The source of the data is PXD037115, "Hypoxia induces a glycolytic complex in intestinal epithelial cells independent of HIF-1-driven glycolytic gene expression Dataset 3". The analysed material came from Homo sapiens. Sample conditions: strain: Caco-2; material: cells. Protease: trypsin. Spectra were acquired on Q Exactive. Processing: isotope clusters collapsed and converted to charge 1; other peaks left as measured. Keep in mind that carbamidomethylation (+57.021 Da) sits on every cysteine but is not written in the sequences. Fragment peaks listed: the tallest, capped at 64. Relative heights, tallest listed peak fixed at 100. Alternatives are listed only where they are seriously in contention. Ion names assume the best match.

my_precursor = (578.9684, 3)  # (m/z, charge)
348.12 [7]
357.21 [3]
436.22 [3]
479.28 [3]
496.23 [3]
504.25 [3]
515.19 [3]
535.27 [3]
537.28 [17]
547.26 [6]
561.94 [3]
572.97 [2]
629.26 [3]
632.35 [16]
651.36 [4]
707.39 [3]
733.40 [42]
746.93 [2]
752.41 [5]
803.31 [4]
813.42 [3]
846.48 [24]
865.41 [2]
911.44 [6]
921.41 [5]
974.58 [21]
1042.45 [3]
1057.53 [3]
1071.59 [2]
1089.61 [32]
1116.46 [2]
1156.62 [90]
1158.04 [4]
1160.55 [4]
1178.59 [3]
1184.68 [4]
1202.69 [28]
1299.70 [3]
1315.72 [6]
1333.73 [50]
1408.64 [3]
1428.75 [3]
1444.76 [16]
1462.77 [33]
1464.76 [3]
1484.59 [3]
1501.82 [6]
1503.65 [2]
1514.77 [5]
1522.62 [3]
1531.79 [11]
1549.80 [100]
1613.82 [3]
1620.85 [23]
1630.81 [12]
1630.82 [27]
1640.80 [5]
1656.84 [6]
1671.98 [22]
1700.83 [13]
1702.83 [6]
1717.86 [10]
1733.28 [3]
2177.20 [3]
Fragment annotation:
SEM internal 348.12
IDK internal 357.21
y8-NH3^2 479.28
b5-H2O 515.19
y4 537.28
b6-NH3 629.26
y5-H2O 632.35
y6 733.40
y7 846.48
y8 974.58
y9-H2O 1071.59
y9 1089.61
y10-H2O 1184.68
y10 1202.69
y11-H2O 1315.72
y11 1333.73
y12-H2O 1444.76
y12 1462.77
y13-H2O 1531.79
y13 1549.80
y14 1620.85
Matches:
- NASEMIDKLT(-18.01)LTFNR - 45%
- NASEMIDKLTLT(-18.01)FNR - 10%
Localization is not certain.
Measured neutral mass: 1733.883 Da